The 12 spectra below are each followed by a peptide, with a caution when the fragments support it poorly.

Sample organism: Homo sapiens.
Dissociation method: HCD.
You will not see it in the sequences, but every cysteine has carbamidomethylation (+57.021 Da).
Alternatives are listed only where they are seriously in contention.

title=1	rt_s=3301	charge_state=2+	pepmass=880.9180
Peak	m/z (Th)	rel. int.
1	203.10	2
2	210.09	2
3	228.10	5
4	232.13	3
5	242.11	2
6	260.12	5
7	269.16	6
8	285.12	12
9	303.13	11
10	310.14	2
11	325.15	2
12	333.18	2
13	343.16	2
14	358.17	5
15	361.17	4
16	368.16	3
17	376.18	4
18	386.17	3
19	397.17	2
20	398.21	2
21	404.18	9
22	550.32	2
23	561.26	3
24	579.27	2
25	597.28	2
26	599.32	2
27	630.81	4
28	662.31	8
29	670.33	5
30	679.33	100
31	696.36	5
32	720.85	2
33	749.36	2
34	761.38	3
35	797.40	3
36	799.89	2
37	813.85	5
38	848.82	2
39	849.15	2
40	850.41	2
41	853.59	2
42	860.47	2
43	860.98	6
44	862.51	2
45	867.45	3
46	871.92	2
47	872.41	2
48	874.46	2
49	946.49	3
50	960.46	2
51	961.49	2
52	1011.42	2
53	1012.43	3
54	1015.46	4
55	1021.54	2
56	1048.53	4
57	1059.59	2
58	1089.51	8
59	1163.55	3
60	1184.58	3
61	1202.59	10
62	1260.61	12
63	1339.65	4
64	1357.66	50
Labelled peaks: [(269.16, "y2+"), (398.21, "y3+"), (561.26, "y4+"), (662.31, "y5+"), (761.38, "y6+"), (874.46, "y7+"), (961.49, "y8+"), (1048.53, "y9+"), (1163.55, "y10+"), (1260.61, "y11+"), (630.81, "y11++"), (1357.66, "y12+"), (679.33, "y12++"), (303.13, "b3+"), (404.18, "b4+"), (1339.65, "y12-H2O+"), (670.33, "y12-H2O++"), (720.85, "y13-H2O++"), (749.36, "y14-H2O++"), (799.89, "y15-H2O++"), (228.10, "b2-H2O+"), (285.12, "b3-H2O+"), (386.17, "b4-H2O+"), (376.18, "a4+"), (872.41, "precursor-NH3++"), (242.11, "int TGT-H2O"), (260.12, "int TGT"), (310.14, "int PPD"), (397.17, "int PPDS")]
Best candidate: [+43.0058]-TTGTPPDSSLVTYELH
Reliability: confident, 99%
PTMs: carbamylation on the N-terminus
Calculated monoisotopic mass: 1759.8265 Da
Precursor error: -2.8 ppm
Explained intensity: 72%
Observed mass: 1759.821 Da
Order taken from the database: T1-G3, L15-H16

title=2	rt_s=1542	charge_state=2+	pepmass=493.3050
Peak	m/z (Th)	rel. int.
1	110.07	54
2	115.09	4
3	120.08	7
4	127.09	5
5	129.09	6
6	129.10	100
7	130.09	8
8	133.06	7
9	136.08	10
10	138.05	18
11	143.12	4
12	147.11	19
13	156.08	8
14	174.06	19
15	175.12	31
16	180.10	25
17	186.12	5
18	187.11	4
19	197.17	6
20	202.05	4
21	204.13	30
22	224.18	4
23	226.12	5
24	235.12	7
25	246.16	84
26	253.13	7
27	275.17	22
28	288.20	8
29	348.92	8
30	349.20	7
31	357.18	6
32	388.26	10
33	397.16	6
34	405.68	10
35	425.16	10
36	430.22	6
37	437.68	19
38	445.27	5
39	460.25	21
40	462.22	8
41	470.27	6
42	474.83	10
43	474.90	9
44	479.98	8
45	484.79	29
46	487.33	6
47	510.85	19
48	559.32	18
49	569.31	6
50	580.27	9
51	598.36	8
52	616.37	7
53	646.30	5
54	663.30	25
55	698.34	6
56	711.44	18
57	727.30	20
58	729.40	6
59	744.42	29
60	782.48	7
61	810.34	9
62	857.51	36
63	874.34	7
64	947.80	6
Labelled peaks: [(147.11, "y1+"), (204.13, "y2+"), (275.17, "y3+"), (388.26, "y4+"), (487.33, "y5+"), (616.37, "y6+"), (744.42, "y7+"), (857.51, "y8+"), (598.36, "b5+"), (711.44, "b6+"), (782.48, "b7+"), (129.10, "y1-H2O+"), (130.09, "y1-NH3+"), (186.12, "y2-H2O+"), (187.11, "y2-NH3+"), (224.18, "b2-H2O+"), (484.79, "precursor-NH3++"), (357.18, "int QEV")]
Best candidate: KLQEVIAGK
Reliability: confident, 99%
PTMs: none
Calculated monoisotopic mass: 984.5968 Da
Precursor error: -1.4 ppm
Explained intensity: 37%
Observed mass: 984.595 Da
Order taken from the database: none

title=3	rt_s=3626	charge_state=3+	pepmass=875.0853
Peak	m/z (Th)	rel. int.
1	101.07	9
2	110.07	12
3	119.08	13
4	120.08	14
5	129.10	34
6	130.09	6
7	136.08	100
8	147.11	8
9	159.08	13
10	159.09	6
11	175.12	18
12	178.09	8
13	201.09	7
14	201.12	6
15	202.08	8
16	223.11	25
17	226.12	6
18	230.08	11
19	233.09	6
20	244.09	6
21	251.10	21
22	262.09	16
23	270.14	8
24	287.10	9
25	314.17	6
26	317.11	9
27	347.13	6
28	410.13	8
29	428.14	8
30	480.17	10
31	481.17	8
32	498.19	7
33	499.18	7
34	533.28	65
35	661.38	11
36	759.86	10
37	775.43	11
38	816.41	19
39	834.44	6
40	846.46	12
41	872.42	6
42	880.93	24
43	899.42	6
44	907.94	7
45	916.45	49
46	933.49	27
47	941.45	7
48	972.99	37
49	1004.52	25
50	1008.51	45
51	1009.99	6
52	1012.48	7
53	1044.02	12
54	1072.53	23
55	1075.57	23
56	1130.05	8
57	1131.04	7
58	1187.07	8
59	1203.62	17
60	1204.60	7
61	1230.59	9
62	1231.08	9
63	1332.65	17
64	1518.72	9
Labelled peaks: [(1518.72, "y14+"), (759.86, "y14++"), (816.41, "y15++"), (880.93, "y16++"), (916.45, "y17++"), (972.99, "y18++"), (1008.51, "y19++"), (1044.02, "y20++"), (1072.53, "y21++"), (1130.05, "y22++"), (1187.07, "y23++"), (1230.59, "y24++"), (251.10, "b2+"), (480.17, "b4+"), (872.42, "y16-NH3++"), (907.94, "y17-NH3++"), (233.09, "b2-H2O+"), (347.13, "b3-H2O+"), (223.11, "a2+"), (159.08, "int AS"), (201.09, "int AE"), (202.08, "int SN"), (230.08, "int ND"), (244.09, "int DGA"), (287.10, "int NDG"), (314.17, "int LAE"), (317.11, "int SND"), (101.07, "imm. Q"), (120.08, "imm. F"), (136.08, "imm. Y")]
Best candidate: YSNDGAALAELEEQAASANKPNFRG
Reliability: probable, 90%
PTMs: none
Calculated monoisotopic mass: 2622.2310 Da
Precursor error: +1.2 ppm
Explained intensity: 55%
Observed mass: 2622.234 Da
Order taken from the database: E12-G25

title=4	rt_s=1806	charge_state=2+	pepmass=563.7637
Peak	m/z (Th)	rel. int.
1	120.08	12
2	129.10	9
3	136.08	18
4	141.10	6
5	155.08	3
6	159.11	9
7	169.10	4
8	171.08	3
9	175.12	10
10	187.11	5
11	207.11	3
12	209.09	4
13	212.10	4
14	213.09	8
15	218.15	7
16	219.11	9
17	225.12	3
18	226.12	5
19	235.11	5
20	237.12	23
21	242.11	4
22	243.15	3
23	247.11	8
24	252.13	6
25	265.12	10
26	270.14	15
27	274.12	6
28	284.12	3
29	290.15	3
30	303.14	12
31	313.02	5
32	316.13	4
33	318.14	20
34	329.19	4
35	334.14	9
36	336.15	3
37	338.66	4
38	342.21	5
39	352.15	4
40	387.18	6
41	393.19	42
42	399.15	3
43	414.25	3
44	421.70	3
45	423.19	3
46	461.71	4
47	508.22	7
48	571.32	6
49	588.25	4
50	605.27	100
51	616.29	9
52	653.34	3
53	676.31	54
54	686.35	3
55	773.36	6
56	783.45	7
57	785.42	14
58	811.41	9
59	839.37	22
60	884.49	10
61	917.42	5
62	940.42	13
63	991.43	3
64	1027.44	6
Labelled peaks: [(175.12, "y1+"), (393.19, "y3+"), (508.22, "y4+"), (605.27, "y5+"), (303.14, "y5++"), (676.31, "y6+"), (338.66, "y6++"), (839.37, "y7+"), (940.42, "y8+"), (1027.44, "y9+"), (187.11, "b2+"), (588.25, "y5-NH3+"), (461.71, "y8-H2O++"), (169.10, "b2-H2O+"), (270.14, "b3-H2O+"), (159.11, "a2+"), (207.11, "int YA-CO"), (213.09, "int PD"), (235.11, "int YA"), (237.12, "int TY-CO"), (247.11, "int TY-H2O"), (265.12, "int TY"), (284.12, "int APD"), (318.14, "int TYA-H2O"), (334.14, "int STY-H2O"), (336.15, "int TYA"), (352.15, "int STY"), (423.19, "int STYA"), (136.08, "imm. Y")]
Best candidate: VSTYAPDMSR
Reliability: confident, 99%
PTMs: none
Calculated monoisotopic mass: 1125.5125 Da
Precursor error: +0.3 ppm
Explained intensity: 69%
Observed mass: 1125.513 Da
Order taken from the database: M8-S9

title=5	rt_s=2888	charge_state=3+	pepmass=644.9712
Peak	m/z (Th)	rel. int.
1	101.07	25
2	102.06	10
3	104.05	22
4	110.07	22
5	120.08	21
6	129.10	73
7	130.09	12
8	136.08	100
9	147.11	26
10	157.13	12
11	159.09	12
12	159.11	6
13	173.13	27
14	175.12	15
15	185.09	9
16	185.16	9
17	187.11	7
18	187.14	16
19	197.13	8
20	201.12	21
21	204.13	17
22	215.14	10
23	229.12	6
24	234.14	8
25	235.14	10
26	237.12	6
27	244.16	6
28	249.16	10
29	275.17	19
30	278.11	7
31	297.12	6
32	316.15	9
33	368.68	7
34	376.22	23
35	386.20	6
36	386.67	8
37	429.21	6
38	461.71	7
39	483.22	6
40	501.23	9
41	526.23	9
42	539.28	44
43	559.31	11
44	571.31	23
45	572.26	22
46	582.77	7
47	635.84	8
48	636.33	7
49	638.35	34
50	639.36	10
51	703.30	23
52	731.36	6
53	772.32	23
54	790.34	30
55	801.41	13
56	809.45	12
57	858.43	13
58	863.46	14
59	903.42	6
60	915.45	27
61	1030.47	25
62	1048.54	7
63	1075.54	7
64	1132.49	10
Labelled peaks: [(147.11, "y1+"), (204.13, "y2+"), (275.17, "y3+"), (376.22, "y4+"), (539.28, "y5+"), (638.35, "y6+"), (801.41, "y7+"), (858.43, "y8+"), (915.45, "y9+"), (1030.47, "y10+"), (386.20, "b4+"), (501.23, "b5+"), (572.26, "b6+"), (703.30, "b7+"), (790.34, "b8+"), (903.42, "b9+"), (1132.49, "b12+"), (129.10, "y1-H2O+"), (130.09, "y1-NH3+"), (187.11, "y2-NH3+"), (185.09, "b4-NH3++"), (483.22, "b5-H2O+"), (772.32, "b8-H2O+"), (386.67, "b8-H2O++"), (173.13, "int SL-CO"), (201.12, "int SL"), (229.12, "int LD"), (278.11, "int GGY"), (316.15, "int SLD"), (102.06, "imm. E"), (104.05, "imm. M"), (136.08, "imm. Y")]
Best candidate: KGEADAMSLDGGYVYTAGK
Reliability: confident, 99%
PTMs: none
Calculated monoisotopic mass: 1931.8935 Da
Precursor error: -0.9 ppm
Explained intensity: 67%
Observed mass: 1931.892 Da
Order taken from the database: K1-A4

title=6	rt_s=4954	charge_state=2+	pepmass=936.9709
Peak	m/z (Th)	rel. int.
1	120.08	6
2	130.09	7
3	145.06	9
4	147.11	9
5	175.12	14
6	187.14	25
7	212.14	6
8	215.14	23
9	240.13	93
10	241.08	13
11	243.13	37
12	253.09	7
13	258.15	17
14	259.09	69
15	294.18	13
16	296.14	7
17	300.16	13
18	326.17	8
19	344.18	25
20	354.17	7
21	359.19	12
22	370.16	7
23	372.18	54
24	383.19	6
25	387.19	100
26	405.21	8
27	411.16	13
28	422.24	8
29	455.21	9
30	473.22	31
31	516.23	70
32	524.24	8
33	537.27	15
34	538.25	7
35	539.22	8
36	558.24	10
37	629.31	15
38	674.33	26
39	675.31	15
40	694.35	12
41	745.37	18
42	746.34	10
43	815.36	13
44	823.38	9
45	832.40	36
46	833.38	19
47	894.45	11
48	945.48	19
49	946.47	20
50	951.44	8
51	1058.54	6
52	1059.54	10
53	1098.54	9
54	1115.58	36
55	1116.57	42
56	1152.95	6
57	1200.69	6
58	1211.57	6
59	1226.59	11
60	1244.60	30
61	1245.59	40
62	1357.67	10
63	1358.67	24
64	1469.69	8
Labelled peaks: [(147.11, "y1+"), (294.18, "y2+"), (422.24, "y3+"), (537.27, "y4+"), (674.33, "y5+"), (745.37, "y6+"), (832.40, "y7+"), (945.48, "y8+"), (1115.58, "y10+"), (145.06, "b1+"), (258.15, "b2+"), (387.19, "b3+"), (516.23, "b4+"), (629.31, "b5+"), (130.09, "y1-NH3+"), (405.21, "y3-NH3+"), (240.13, "b2-H2O+"), (359.19, "a3+"), (215.14, "int IE-CO"), (241.08, "int EE-H2O"), (243.13, "int IE"), (253.09, "int HD"), (259.09, "int EE"), (296.14, "int SAH"), (300.16, "int IEG"), (354.17, "int IEE-H2O"), (372.18, "int IEE"), (411.16, "int SAHD"), (120.08, "imm. F")]
Best candidate: [+43.0058]-TIEEIEGLISAHDQFK
Reliability: confident, 99%
PTMs: carbamylation on the N-terminus
Calculated monoisotopic mass: 1871.9265 Da
Precursor error: +0.4 ppm
Explained intensity: 61%
Observed mass: 1871.927 Da
Order taken from the database: G7-L8

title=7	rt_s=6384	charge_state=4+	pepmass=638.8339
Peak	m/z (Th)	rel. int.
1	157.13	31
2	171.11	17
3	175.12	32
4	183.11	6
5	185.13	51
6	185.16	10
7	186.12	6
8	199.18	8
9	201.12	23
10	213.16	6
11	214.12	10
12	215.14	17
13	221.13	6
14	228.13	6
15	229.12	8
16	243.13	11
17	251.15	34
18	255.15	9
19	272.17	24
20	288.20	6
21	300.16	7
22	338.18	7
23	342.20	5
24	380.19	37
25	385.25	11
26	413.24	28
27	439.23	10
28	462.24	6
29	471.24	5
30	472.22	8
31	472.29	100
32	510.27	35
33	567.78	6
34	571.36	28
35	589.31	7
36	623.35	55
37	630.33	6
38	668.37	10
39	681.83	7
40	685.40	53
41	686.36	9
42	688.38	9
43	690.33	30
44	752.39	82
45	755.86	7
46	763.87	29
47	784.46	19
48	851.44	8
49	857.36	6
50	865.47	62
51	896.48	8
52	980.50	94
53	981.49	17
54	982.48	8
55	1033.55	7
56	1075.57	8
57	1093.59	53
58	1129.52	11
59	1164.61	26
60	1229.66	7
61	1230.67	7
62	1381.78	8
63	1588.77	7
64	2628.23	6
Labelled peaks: [(175.12, "y1+"), (338.18, "y2+"), (439.23, "y3+"), (510.27, "y4+"), (623.35, "y5+"), (752.39, "y6+"), (865.47, "y7+"), (980.50, "y8+"), (1093.59, "y9+"), (1164.61, "y10+"), (1075.57, "y9-H2O+"), (1129.52, "b9-H2O+"), (851.44, "precursor+++"), (300.16, "int ALD"), (413.24, "int LALD")]
Best candidate: [+43.0058]-QEYQDLLN[+0.9840]VKLALDIEIATYR
Reliability: possible, 45%
Other contenders: [+43.0058]-QEYQ[+0.9840]DLLNVKLALDIEIATYR - unlikely, 25%; [+43.0058]-Q[+0.9840]EYQDLLNVKLALDIEIATYR - unlikely, 20%; [+43.0058]-QEYQDLLNVKLALDIEIATYR isolated at M+1 - unlikely, 5%
Observed mass: 2551.306 Da

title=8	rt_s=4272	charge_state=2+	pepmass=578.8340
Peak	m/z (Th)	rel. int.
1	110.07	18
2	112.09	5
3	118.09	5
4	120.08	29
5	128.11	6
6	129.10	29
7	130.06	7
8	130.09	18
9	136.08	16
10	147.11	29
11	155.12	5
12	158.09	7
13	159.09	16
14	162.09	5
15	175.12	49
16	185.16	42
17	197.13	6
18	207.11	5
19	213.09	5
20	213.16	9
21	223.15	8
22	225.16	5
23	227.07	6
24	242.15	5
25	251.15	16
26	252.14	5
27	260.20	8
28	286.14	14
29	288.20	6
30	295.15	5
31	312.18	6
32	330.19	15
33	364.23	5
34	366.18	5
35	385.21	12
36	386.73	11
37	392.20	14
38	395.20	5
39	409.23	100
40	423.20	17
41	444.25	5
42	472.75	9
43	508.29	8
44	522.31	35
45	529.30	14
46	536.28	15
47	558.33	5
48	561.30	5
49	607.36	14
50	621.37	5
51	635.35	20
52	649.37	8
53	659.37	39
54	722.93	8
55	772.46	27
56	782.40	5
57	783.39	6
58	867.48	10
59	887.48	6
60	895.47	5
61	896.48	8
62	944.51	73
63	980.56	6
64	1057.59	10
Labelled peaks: [(175.12, "y1+"), (312.18, "y2+"), (409.23, "y3+"), (522.31, "y4+"), (659.37, "y5+"), (330.19, "y5++"), (772.46, "y6+"), (386.73, "y6++"), (887.48, "y7+"), (444.25, "y7++"), (944.51, "y8+"), (472.75, "y8++"), (1057.59, "y9+"), (529.30, "y9++"), (213.16, "b2+"), (385.21, "b4+"), (635.35, "b6+"), (158.09, "y1-NH3+"), (295.15, "y2-NH3+"), (392.20, "y3-NH3+"), (185.16, "a2+"), (607.36, "a6+"), (223.15, "int LH-CO"), (251.15, "int LH"), (286.14, "int LGD"), (364.23, "int LHI"), (366.18, "int DLH"), (423.20, "int GDLH"), (110.07, "imm. H"), (112.09, "imm. R-NH3")]
Best candidate: VLGDLHIPHR
Reliability: confident, 99%
PTMs: none
Calculated monoisotopic mass: 1155.6513 Da
Precursor error: +1.9 ppm
Explained intensity: 66%
Observed mass: 1155.653 Da
Order taken from the database: none

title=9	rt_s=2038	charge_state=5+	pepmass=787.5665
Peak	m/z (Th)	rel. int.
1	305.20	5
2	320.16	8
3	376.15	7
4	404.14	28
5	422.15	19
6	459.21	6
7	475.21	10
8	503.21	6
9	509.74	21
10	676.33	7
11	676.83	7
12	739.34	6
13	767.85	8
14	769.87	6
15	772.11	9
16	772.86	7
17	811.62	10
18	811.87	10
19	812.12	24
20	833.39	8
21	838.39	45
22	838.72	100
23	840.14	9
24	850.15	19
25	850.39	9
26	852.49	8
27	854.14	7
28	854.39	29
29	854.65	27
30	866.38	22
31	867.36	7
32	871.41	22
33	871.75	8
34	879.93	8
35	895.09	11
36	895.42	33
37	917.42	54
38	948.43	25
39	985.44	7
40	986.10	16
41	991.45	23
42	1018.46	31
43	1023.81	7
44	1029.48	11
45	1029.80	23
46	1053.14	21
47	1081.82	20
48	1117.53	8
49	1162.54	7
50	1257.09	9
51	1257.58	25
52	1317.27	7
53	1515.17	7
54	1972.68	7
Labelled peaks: [(917.42, "y7+"), (459.21, "y7++"), (1018.46, "y8+"), (509.74, "y8++"), (1117.53, "y9+"), (676.33, "y11++"), (866.38, "y14++"), (1257.09, "y21++"), (838.39, "y21+++"), (871.41, "y22+++"), (895.09, "y23+++"), (948.43, "y24+++"), (1081.82, "y28+++"), (422.15, "b3+"), (404.14, "b3-H2O+"), (503.21, "b4-H2O+"), (850.39, "b16-H2O++"), (320.16, "int YVG"), (676.83, "y11++ iso1"), (838.72, "y21+++ iso1"), (895.42, "y23+++ iso1"), (1257.58, "y21++ iso1")]
Best candidate: EEYVGLSANQCAVPAKDRVDCGYPHVTPKECNNR
Reliability: probable, 90%
PTMs: only the fixed ones
Calculated monoisotopic mass: 3932.7992 Da
Precursor error: -0.8 ppm
Explained intensity: 59%
Observed mass: 3932.796 Da
Order taken from the database: E1-Y3, V4-L6, S7-Q10, P14-D20, C21-Y23, P24-H25, P28-R34

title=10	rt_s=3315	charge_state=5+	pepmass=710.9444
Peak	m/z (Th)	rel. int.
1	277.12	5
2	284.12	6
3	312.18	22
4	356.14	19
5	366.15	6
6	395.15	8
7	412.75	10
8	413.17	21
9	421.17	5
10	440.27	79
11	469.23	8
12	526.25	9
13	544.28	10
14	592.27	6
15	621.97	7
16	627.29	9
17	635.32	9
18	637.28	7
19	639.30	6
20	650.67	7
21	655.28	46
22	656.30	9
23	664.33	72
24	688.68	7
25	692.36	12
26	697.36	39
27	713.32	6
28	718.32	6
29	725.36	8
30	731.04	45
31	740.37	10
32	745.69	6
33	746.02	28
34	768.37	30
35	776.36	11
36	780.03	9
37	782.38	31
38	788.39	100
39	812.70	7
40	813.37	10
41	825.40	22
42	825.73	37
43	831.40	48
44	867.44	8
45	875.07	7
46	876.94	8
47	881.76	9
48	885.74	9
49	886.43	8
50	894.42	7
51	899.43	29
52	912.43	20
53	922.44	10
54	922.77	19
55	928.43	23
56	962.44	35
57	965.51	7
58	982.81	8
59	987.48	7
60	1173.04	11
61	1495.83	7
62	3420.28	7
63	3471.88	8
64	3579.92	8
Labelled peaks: [(440.27, "y3+"), (412.75, "y6++"), (635.32, "y14+++"), (664.33, "y15+++"), (697.36, "y16+++"), (731.04, "y17+++"), (788.39, "y19+++"), (831.40, "y20+++"), (899.43, "y22+++"), (928.43, "y23+++"), (526.25, "b5+"), (655.28, "b6+"), (768.37, "b7+"), (912.43, "b9+"), (692.36, "y10-H2O++"), (987.48, "y15-NH3++"), (637.28, "b6-H2O+"), (894.42, "b9-H2O+"), (277.12, "int FE"), (284.12, "int EGP"), (356.14, "int PEE"), (413.17, "int EGPE"), (421.17, "int SGFE"), (469.23, "int PEEI")]
Best candidate: LEGPEEISGFEGDTVSLQCTYREELRDHRK
Reliability: probable, 90%
PTMs: only the fixed ones
Calculated monoisotopic mass: 3549.6794 Da
Precursor error: +1.7 ppm
Explained intensity: 59%
Observed mass: 3549.686 Da
Order taken from the database: L1-E5, G12-D13, L17-E24, L25-D27, H28-K30

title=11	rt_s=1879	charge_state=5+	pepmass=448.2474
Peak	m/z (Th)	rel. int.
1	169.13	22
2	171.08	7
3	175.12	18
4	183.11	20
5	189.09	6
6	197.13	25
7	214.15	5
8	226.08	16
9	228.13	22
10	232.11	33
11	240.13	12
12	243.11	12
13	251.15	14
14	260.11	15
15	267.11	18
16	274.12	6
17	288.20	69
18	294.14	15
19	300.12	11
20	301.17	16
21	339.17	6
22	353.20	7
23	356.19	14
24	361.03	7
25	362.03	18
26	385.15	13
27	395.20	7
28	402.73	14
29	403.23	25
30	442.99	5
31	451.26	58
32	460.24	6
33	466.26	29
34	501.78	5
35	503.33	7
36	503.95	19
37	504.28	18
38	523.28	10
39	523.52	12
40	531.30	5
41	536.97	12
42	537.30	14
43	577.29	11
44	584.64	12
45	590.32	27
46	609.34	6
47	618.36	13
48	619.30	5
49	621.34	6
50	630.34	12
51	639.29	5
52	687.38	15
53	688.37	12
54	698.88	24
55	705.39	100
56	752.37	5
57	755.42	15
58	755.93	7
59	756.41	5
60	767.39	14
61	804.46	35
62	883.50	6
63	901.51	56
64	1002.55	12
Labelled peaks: [(503.33, "y4+"), (618.36, "y5+"), (705.39, "y6+"), (353.20, "y6++"), (804.46, "y7+"), (402.73, "y7++"), (901.51, "y8+"), (451.26, "y8++"), (301.17, "y8+++"), (1002.55, "y9+"), (501.78, "y9++"), (630.34, "y11++"), (698.88, "y12++"), (466.26, "y12+++"), (755.42, "y13++"), (503.95, "y13+++"), (536.97, "y14+++"), (590.32, "y15+++"), (228.13, "b2+"), (356.19, "b3+"), (687.38, "y6-H2O+"), (688.37, "y6-NH3+"), (883.50, "y8-H2O+"), (621.34, "y11-H2O++"), (339.17, "b3-NH3+"), (169.13, "int PV-CO"), (197.13, "int PV"), (232.11, "int CV-CO"), (243.11, "int NQ"), (251.15, "int LH"), (260.11, "int CV"), (267.11, "int HE"), (274.12, "int LC"), (395.20, "int HEK"), (537.30, "y14+++ iso1")]
Best candidate: LNQLCVLHEKTPVSDRVTK
Reliability: confident, 99%
PTMs: only the fixed ones
Calculated monoisotopic mass: 2236.1998 Da
Precursor error: +0.4 ppm
Explained intensity: 66%
Observed mass: 2236.201 Da
Order taken from the database: L1-N2, E9-K10, R16-K19

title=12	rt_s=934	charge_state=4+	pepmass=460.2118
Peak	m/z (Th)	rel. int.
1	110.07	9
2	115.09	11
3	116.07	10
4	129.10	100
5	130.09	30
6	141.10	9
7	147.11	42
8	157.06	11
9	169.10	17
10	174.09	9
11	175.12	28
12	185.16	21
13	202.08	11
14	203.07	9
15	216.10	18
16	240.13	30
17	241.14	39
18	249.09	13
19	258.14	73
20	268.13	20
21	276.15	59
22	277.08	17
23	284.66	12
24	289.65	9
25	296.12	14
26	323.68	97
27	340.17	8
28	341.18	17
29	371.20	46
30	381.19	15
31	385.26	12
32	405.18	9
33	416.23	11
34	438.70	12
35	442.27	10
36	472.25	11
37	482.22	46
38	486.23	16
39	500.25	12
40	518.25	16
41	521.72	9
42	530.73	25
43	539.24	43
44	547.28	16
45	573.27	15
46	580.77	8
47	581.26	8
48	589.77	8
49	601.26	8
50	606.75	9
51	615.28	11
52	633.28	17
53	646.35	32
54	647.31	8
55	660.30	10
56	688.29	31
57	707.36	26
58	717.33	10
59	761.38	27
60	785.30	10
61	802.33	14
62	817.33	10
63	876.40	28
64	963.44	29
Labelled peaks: [(147.11, "y1+"), (276.15, "y2+"), (547.28, "y4+"), (646.35, "y5+"), (323.68, "y5++"), (761.38, "y6+"), (381.19, "y6++"), (876.40, "y7+"), (438.70, "y7++"), (963.44, "y8+"), (482.22, "y8++"), (539.24, "y9++"), (633.28, "y11++"), (717.33, "y13++"), (277.08, "b2+"), (405.18, "b3+"), (573.27, "b5+"), (660.30, "b6+"), (129.10, "y1-H2O+"), (130.09, "y1-NH3+"), (258.14, "y2-H2O+"), (530.73, "y9-NH3++"), (580.77, "y10-H2O++"), (341.18, "b3-CH4SO+"), (249.09, "a2+"), (141.10, "int PA-CO"), (169.10, "int PA"), (174.09, "int NS-CO"), (202.08, "int NS"), (203.07, "int SD"), (216.10, "int TN"), (371.20, "int DVR"), (486.23, "int DDVR"), (500.25, "int VRDE")]
Best candidate: M[+15.9949]EKPASTNSDDVRDEK
Reliability: confident, 99%
PTMs: oxidation on M1
Calculated monoisotopic mass: 1836.8160 Da
Precursor error: +1.2 ppm
Explained intensity: 68%
Observed mass: 1836.818 Da
Order taken from the database: M1-E2, P4-A5, R13-D14